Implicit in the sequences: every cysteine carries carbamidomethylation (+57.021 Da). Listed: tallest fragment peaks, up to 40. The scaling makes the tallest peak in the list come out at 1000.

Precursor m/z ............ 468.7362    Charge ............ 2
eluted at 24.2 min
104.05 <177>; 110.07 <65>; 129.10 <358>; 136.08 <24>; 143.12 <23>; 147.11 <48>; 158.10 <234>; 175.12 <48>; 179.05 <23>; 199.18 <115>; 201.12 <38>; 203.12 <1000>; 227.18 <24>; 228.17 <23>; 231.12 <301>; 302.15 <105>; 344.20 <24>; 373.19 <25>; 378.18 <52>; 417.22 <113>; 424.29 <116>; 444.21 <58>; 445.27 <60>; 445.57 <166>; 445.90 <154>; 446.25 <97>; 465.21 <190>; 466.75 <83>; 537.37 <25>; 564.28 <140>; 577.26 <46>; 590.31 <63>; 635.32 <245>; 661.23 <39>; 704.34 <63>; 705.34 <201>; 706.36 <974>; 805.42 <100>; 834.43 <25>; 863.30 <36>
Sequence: MVAAVSCAK
P(correct): 99%
Formula: C38H69N11O12S2; Matched intensity: 66%; Cleavages seen: 7 of 8; Source protein: Methylcrotonoyl-CoA carboxylase beta chain, mitochondrial (Mccc2, Q5XIT9); Residues: 425-433; Protein's organism: Rattus norvegicus; Observed mass: 935.458 Da; Order taken from the database: C7-A8
Peaks accounted for: a2+ 203.12 | y7+ 706.36 | y1-H2O+ 129.10 | b2+ 231.12 | y6+ 635.32 | y4+ 465.21 | imm. M 104.05 | y5+ 564.28 | b3+ 302.15 | y8+ 805.42 | y3+ 378.18 | y1+ 147.11 | y2-NH3+ 201.12 | b4+ 373.19

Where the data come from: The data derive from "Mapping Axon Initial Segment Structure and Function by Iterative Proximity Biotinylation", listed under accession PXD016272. Species: Rattus norvegicus. The sample: strain: Sprague-Dawley; material: primary hippocampal neurons; extract: streptavidin pull-down of biotinylated proteins. Proteolysis was carried out with trypsin. Precursors were fragmented using HCD.